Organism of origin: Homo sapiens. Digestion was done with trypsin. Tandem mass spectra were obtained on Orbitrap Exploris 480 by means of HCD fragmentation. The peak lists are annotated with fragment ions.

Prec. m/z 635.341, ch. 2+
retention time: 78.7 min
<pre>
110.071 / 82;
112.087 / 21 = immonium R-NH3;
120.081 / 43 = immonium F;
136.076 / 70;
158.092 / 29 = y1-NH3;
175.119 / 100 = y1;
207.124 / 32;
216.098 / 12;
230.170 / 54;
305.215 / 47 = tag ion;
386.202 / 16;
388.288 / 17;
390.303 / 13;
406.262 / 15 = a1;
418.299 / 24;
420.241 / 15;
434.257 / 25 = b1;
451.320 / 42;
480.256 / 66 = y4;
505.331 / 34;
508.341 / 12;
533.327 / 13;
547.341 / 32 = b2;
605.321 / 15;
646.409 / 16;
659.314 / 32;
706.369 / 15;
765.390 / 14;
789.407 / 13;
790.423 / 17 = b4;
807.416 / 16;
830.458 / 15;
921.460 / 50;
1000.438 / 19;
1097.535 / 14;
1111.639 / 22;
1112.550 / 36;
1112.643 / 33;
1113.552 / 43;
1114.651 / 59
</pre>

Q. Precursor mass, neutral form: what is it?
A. 1268.667 Da, obtained as 2 × (m/z − 1.00728).

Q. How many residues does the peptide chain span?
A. The peptide is 8 residues long.

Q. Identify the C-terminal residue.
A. Residue: arginine (R).

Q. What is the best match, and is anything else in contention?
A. (+304.21)-ELQDAFSR
Confidence: 0.95
Not ruled out: none

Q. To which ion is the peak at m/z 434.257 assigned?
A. The peak at m/z 434.257 is assigned to b1, which represents the first residue (E), charge 1+.

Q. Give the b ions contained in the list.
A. b1, b2 and b4.